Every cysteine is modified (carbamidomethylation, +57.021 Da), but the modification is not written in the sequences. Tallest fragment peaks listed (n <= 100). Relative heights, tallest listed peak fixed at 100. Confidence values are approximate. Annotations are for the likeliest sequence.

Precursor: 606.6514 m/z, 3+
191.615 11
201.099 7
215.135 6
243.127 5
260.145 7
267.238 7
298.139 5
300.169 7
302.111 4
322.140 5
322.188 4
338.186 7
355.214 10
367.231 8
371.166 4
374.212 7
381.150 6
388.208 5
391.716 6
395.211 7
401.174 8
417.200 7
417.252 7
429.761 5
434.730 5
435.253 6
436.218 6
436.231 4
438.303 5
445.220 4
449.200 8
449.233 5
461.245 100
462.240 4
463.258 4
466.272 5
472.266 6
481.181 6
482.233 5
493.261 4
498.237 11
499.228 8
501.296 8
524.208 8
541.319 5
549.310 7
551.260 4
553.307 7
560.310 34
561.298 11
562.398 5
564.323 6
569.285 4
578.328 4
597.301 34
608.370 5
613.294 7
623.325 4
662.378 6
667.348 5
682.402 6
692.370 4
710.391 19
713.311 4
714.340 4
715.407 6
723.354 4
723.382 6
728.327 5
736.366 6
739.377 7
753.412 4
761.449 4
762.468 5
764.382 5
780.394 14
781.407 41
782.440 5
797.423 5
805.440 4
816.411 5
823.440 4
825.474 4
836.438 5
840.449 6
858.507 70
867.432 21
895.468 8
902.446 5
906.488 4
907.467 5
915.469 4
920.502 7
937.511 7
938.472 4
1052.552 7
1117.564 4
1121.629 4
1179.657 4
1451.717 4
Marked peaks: 374.212 y4 | 461.245 y5 +S | 560.310 y6 +V | 723.382 y7 +Y | 780.394 y8 +G | 867.432 y9 +S | 938.472 y10 +A | 1451.717 y14 | 367.231 b4 | 553.307 b5 +W | 300.169 y3-NH3 | 597.301 internal PVWDV
Best candidate: AVPVWDVLASGYVSGAAR
Conf.: very high
Modifications: none; Monoisotopic mass: 1816.9472 Da; Mass error: -8.1 ppm; Share of listed intensity explained: 29%; Cleavages seen: 9 of 17; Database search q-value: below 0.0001; From protein: Epiplakin (EPPK1, P58107); Protein positions: 4670-4687; Taxon: Homo sapiens; Order not fixed by the main ion series: A1-V4, D6-L8, G15-R18

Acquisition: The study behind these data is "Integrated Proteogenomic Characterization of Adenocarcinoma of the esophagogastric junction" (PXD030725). The biological material was derived from Homo sapiens. Sample conditions: material: esophagogastric junction tissue. Digestion protease: trypsin. Instrument = autoflex.